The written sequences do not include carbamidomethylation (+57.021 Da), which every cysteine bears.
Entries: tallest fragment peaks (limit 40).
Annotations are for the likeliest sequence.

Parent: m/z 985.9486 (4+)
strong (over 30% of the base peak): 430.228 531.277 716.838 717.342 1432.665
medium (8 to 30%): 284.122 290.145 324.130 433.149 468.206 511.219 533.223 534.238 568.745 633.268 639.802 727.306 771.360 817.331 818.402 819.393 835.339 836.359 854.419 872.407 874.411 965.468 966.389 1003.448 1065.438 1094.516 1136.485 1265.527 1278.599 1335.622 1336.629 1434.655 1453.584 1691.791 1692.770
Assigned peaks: {"430.23": "y(4)", "531.28": "y(5) +T", "818.40": "y(7) +TW", "965.47": "y(8) +F", "1094.52": "y(9) +E", "1278.60": "y(11) +PS", "639.80": "y(11) 2+", "1335.62": "y(12) +G", "1432.67": "y(13) +P", "716.84": "y(13) 2+", "1691.79": "y(16) +GTT", "433.15": "b(5)", "835.34": "b(9)", "966.39": "b(10) +M", "1065.44": "b(11) +V", "1136.49": "b(12) +A", "1265.53": "b(13) +E", "1453.58": "b(15) +MG", "817.33": "b(9)-H2O", "284.12": "int. PDA", "468.21": "int. PGPSE", "534.24": "int. PFSAM", "717.34": "y(13) 2+ iso1", "1336.63": "y(12) iso1"}
Proposed peptide: TGGGCPFSAMVAEMGLATGGKPGN(+0.98)GTTPGPSEFTWTPDAK
Estimated probability: 30%
Other candidates: TGGGCPFSAMVAEMGLATGGKPGNGTTPGPSEFTWTPDAK with an M+1 precursor [5%]
The extra dalton could be deamidation or an isotope peak.
Observed mass: 3939.765 Da

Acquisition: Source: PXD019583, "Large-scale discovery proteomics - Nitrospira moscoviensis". The sample was taken from Nitrospira moscoviensis. Conditions of this sample: run type: fraction series; strain: M-1; genome: NZ_CP011801.1; material: cells; medium: NOB mineral salts medium with nitrite; setting: membrane bioreactor, steady state; extract: soluble protein fraction, high pH reversed-phase fractionated; fraction: high pH fraction 7. Digestion of the proteins employed trypsin. Spectra from Q Exactive.